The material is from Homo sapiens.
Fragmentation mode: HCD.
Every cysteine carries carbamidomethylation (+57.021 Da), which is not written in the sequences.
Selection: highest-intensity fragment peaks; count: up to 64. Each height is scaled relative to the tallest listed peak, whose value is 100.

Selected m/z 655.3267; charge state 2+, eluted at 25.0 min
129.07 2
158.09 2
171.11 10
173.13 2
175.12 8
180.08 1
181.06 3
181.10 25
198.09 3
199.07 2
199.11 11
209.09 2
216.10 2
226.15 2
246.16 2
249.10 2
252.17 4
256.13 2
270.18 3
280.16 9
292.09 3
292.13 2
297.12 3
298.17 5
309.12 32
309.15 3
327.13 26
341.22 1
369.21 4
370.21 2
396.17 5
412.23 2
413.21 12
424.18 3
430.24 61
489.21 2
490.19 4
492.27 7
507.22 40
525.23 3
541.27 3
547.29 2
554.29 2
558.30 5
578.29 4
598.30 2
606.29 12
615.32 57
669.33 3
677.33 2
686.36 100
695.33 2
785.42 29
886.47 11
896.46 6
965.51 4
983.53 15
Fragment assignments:
175.12: y1
246.16: y2
430.24: y4
558.30: y5
615.32: y6
686.36: y7
785.42: y8
886.47: y9
983.53: y10
492.27: y10^2
199.07: b2
327.13: b3
424.18: b4
525.23: b5
695.33: b7
158.09: y1-17
412.23: y4-18
413.21: y4-17
541.27: y5-17
598.30: y6-17
669.33: y7-17
965.51: y10-18
547.29: y11-18^2
181.06: b2-18
309.12: b3-18
507.22: b5-18
606.29: b6-18
677.33: b7-18
129.07: int(AG)
171.11: int(VA)
181.10: int(PT-18)
198.09: int(SQ-18)
199.11: int(PT)
216.10: int(SQ)
256.13: int(PSA)
280.16: int(PTV-18)
298.17: int(PTV)
369.21: int(PTVA)
554.29: int(PTVAGQ)
Peptide: (pyro)-QSQPTVAGQPSAR
Conf.: 0.99
Theoretical neutral mass: 1308.6422 Da; Precursor error: -2.6 ppm; From protein: Receptor-type tyrosine-protein phosphatase-like N (PTPRN, Q16849); Protein positions: 453-465; Organism: Homo sapiens; Stretches of unproven order: Q1-S2, P10-S11